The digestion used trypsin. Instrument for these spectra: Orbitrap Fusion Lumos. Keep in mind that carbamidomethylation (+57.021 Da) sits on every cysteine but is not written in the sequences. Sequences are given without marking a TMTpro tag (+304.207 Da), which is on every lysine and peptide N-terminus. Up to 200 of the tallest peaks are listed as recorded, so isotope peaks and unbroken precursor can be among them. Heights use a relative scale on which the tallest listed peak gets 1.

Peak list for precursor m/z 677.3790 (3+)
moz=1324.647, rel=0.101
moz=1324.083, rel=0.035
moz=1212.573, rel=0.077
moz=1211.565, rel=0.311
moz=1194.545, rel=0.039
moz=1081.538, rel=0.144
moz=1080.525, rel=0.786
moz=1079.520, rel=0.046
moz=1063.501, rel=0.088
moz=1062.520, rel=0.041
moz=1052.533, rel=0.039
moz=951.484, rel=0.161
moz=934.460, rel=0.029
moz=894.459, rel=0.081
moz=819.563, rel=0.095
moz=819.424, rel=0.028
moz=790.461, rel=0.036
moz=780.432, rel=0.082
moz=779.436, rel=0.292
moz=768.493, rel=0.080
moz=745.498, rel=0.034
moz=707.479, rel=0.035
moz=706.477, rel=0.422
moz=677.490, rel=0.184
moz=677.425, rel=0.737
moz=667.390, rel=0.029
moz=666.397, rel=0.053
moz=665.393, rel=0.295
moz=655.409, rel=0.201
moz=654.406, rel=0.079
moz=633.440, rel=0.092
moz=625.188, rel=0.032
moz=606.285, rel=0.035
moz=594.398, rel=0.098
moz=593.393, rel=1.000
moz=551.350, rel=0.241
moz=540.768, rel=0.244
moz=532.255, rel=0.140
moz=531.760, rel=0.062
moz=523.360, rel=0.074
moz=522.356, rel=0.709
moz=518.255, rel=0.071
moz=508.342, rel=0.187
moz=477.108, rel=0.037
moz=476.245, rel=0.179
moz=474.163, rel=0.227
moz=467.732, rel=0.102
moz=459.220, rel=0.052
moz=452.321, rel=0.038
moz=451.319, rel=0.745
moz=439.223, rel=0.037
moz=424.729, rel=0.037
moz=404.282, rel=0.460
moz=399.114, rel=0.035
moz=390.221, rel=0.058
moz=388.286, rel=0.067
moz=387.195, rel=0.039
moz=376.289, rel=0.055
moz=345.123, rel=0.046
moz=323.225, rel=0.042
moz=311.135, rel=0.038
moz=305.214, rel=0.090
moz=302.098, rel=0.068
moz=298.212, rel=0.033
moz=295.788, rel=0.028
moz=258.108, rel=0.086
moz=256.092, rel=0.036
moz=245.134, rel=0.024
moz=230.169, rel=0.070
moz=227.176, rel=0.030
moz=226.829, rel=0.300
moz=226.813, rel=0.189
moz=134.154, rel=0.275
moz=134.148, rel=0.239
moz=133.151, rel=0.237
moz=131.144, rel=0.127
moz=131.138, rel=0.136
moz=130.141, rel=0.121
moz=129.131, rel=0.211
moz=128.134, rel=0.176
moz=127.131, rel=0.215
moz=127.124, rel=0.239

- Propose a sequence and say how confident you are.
  VFNNN[Deamidated]GEMLIAAK, probability 99%

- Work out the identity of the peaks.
  593.393  y3
1080.525  b7
451.319  y1
522.356  y2
404.282  b1
706.477  y4
1211.565  b8
665.393  b3
779.436  b4
134.154  reporter ion
551.350  b2
127.124  reporter ion
134.148  reporter ion
133.151  reporter ion
127.131  reporter ion
129.131  reporter ion
128.134  reporter ion
951.484  b6
1081.538  b7 iso1
131.138  reporter ion
131.144  reporter ion
130.141  reporter ion
1324.647  b9
594.398  y3 iso1
819.563  y5
305.214  tag ion
1063.501  b7-17
894.459  b5
1212.573  b8 iso1
523.360  y2 iso1
302.098  int. N[Deamidated]GE
376.289  a1
666.397  b3 iso1
1062.520  b7-18
1052.533  a7
1194.545  b8-17
452.321  y1 iso1
707.479  y4 iso1
298.212  int. LIA
227.176  int. LI
934.460  b6-17